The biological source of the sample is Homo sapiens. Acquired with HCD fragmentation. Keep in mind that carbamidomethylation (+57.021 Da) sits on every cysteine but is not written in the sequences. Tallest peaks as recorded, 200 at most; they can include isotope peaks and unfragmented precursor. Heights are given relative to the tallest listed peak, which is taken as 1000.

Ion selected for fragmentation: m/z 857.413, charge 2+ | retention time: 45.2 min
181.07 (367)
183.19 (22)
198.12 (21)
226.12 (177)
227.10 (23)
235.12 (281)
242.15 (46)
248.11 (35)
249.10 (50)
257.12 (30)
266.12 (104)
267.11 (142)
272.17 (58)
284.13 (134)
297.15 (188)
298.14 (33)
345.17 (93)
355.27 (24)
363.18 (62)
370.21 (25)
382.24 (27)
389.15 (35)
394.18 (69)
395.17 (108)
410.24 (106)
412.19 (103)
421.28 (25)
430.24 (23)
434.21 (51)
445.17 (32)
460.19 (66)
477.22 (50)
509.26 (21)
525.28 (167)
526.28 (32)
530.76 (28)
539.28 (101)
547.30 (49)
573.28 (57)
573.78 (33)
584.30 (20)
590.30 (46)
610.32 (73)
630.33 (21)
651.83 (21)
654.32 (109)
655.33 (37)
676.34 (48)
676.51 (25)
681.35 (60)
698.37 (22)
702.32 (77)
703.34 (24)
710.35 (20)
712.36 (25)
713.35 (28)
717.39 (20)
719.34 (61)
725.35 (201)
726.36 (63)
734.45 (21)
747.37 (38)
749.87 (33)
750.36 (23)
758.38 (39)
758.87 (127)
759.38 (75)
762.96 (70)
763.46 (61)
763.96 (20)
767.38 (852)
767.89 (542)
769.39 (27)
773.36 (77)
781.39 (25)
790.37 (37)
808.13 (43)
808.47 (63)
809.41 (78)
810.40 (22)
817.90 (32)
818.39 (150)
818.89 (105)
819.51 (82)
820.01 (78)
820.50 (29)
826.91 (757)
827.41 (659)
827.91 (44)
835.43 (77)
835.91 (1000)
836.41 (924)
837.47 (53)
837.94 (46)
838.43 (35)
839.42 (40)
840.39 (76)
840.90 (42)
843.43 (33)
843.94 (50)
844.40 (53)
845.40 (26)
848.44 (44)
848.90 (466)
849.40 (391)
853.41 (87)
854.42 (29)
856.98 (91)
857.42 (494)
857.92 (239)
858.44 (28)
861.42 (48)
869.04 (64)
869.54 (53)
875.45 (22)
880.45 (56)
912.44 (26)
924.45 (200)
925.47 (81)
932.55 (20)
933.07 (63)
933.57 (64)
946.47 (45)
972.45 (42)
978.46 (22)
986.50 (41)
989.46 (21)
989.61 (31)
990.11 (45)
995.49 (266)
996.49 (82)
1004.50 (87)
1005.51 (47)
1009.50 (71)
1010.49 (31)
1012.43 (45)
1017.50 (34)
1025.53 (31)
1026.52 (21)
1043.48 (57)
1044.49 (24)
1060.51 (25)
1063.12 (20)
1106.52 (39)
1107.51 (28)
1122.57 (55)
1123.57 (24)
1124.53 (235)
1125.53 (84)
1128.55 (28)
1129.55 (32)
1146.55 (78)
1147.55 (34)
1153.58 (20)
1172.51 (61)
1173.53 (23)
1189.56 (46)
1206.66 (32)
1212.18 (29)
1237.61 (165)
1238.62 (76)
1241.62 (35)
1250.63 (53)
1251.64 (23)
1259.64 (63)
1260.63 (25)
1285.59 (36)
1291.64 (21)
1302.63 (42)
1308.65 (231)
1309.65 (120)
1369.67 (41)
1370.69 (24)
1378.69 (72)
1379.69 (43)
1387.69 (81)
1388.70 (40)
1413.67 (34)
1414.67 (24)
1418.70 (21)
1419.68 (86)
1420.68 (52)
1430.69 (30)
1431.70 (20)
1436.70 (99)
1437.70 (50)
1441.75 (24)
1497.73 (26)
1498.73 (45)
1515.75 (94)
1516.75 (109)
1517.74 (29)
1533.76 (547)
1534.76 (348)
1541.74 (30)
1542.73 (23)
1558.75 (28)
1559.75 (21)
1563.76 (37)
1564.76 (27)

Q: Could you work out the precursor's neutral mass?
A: 1712.811 Da, from (m/z − 1.00728) × 2.

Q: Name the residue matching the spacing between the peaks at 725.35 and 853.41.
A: Delta = 128.06; match: glutamine (Q) (residue mass 128.06).

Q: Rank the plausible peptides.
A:
#1 [+43.0058]-HPQALEAAQAELQQH (very high)

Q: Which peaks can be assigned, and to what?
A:
y2	284.13
y3	412.19
y4	525.28
y5	654.32
y6	725.35
y7	853.41
y8	924.45
y9	995.49
y10	1124.53
y11	1237.61
y12	1308.65
y13	1436.70
y14	1533.76
y14++	767.38
b1	181.07
b4	477.22
b5	590.30
b6	719.34
b7	790.37
b8	861.42
b10	1060.51
b10++	530.76
b11	1189.56
b12	1302.63
b12++	651.83
b13	1430.69
b14	1558.75
y2-H2O	266.12
y2-NH3	267.11
y3-H2O	394.18
y3-NH3	395.17
y9-NH3	978.46
y10-H2O	1106.52
y10-NH3	1107.51
y13-H2O	1418.70
y13-NH3	1419.68
y14-H2O	1515.75
y14-NH3	1516.75
y14-H2O++	758.38
y14-NH3++	758.87
b3-NH3	389.15
b4-NH3	460.19
b5-NH3	573.28
b6-NH3	702.32
b7-NH3	773.36
b9-NH3	972.45
b10-NH3	1043.48
b13-NH3	1413.67
b14-NH3	1541.74
p-NH3++	848.90
p++	857.42
internal PQ-CO	198.12
internal PQ	226.12
internal LQ	242.15
internal QQ	257.12
internal PQA	297.15
internal LQQ	370.21
internal PQAL	410.24
internal PQALE	539.28
internal PQALEA	610.32
y4 isotope	526.28
y5 isotope	655.33
y6 isotope	726.36
y14-NH3++ isotope	759.38
y14++ isotope	767.89
p-NH3++ isotope	849.40
y7 isotope	854.42
p++ isotope	857.92
y9 isotope	996.49
b10-NH3 isotope	1044.49
y10 isotope	1125.53
y11 isotope	1238.62
y12 isotope	1309.65
b13-NH3 isotope	1414.67
y13-NH3 isotope	1420.68
b13 isotope	1431.70
y13 isotope	1437.70
y14-NH3 isotope	1517.74
y14 isotope	1534.76
b14-NH3 isotope	1542.73
b14 isotope	1559.75

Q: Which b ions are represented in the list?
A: b1, b4, b5, b6, b7, b8, b10, b11, b12, b13 and b14.

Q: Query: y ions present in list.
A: y2, y3, y4, y5, y6, y7, y8, y9, y10, y11, y12, y13 and y14.